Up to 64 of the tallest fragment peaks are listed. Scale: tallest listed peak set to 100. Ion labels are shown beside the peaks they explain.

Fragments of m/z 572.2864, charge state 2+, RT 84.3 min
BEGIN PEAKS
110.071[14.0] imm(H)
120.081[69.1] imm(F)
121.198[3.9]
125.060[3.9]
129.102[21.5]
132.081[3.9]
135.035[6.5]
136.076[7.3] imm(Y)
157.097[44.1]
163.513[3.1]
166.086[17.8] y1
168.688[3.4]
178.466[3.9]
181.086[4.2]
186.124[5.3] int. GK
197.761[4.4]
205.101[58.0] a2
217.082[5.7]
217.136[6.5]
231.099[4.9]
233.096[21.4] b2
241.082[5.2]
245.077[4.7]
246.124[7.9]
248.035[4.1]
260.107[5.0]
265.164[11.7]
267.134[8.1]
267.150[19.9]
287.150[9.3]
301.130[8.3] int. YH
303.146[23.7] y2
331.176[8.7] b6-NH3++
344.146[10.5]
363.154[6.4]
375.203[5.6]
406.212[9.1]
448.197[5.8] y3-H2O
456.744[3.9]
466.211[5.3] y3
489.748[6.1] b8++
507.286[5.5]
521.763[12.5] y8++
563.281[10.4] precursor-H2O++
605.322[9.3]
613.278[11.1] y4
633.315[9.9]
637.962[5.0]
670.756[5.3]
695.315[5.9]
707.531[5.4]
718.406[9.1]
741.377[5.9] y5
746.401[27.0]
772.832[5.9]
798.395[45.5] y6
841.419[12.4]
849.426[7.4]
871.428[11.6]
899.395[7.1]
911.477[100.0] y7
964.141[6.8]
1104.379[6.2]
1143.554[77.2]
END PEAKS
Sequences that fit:
  TMLGKFYHF (prob. 0.99)
Modified residues: none
Calculated monoisotopic mass: 1142.5583 Da
Matched intensity: 49%
From protein: Intraflagellar transport protein 122 homolog (IFT122, Q9HBG6)
Protein positions: 937-945
Taxon: Homo sapiens
Residues whose order the peaks leave open: none

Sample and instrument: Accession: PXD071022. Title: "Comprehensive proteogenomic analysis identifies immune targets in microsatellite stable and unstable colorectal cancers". Taxon: Homo sapiens. Conditions of this sample: material: primary tumor tissue (sigmoid colon); clinical group: colon adenocarcinoma; extract: HLA class I peptides (W6/32 immunoprecipitation). There was no protease digestion in this experiment. Instrument for these spectra: Orbitrap Ascend.